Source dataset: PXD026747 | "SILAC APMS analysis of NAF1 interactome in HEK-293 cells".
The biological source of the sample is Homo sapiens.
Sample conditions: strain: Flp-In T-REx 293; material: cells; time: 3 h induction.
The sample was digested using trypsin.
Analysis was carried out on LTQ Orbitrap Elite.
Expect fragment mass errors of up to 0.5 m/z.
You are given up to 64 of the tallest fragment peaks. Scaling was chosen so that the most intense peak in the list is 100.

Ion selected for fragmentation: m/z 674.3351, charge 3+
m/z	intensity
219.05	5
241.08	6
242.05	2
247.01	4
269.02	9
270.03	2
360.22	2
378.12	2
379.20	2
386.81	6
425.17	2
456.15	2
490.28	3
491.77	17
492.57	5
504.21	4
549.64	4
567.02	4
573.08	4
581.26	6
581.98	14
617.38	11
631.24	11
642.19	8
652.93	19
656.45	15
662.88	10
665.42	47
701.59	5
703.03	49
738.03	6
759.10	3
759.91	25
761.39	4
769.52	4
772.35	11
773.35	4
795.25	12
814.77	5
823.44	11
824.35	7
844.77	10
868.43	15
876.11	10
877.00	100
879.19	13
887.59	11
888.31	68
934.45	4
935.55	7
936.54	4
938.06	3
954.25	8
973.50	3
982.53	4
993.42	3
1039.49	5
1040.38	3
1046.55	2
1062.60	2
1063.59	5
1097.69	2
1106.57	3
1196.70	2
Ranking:
1. FVEQLGSYDPLPNSHGEK[+4.0251]	99%
Modified residues: a SILAC label on K18 | Theoretical neutral mass: 2019.9840 Da | Precursor error: -0.3 ppm | Explained intensity: 39% | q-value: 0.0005 | Precursor neutral mass: 2019.983 Da | Order taken from the database: F1-V2, G6-S7, P10-L11, P12-K18
Fragment annotation: b2 (247.01); y7++ (386.81); y9++ (491.77); b4 (504.21); b5 (617.38); y11++ (631.24); b6-H2O (656.45); y13++ (703.03); b7 (761.39); y7 (772.35); y7 isotope (773.35); y15++ (823.44); y8-NH3 (868.43); y16-H2O++ (879.19); y16++ (888.31); y9 (982.53); b9 (1039.49); b9 isotope (1040.38); y10 (1097.69)